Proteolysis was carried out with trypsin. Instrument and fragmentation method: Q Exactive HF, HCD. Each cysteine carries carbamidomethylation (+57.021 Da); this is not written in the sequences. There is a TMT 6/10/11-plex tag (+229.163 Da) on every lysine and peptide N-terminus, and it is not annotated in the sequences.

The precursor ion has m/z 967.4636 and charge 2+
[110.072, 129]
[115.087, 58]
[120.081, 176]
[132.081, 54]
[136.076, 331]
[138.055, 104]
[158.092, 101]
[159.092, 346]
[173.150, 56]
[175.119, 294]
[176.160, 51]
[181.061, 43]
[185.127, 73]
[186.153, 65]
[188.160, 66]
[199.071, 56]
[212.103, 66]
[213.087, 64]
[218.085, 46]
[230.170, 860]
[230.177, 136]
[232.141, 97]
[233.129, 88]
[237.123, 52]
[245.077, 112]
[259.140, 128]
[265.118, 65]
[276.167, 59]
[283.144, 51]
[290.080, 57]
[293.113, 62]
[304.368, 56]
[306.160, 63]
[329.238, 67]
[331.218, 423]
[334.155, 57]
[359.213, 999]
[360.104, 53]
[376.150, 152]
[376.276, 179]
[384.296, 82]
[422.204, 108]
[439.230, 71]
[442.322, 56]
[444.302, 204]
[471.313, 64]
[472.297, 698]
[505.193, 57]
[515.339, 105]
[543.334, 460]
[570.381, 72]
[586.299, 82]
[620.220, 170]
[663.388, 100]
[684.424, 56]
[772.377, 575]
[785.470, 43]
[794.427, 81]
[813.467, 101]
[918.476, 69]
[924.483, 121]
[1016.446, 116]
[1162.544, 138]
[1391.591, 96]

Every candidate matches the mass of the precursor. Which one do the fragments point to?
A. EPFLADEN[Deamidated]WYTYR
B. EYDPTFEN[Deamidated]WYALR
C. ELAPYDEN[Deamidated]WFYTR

Chosen: C (ELAPYDEN[Deamidated]WFYTR). b and y ions with a match: 3 for A, 2 for B and 12 for C.

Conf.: near certain, 99%
Explained peaks: 120.081 [imm F]; 136.076 [imm Y]; 158.092 [y(1)-NH3]; 159.092 [imm W]; 175.119 [y(1)]; 185.127 [int. LA]; 230.170 [tag ion]; 237.123 [int. YT-CO]; 245.077 [int. DE]; 259.140 [y(2)-NH3]; 265.118 [int. YT]; 276.167 [y(2)]; 306.160 [int. WF-CO]; 331.218 [a(1)]; 334.155 [int. WF]; 359.213 [b(1)]; 360.104 [int. DEN[Deamidated]]; 376.150 [int. PYD]; 422.204 [y(3)-NH3]; 439.230 [y(3)]; 444.302 [a(2)]; 472.297 [b(2)]; 505.193 [int. PYDE]; 515.339 [a(3)]; 543.334 [b(3)]; 586.299 [y(4)]; 620.220 [int. PYDEN[Deamidated]]; 772.377 [y(5)]; 918.476 [b(6)]; 1016.446 [y(7)]; 1162.544 [b(8)]; 1391.591 [y(10)]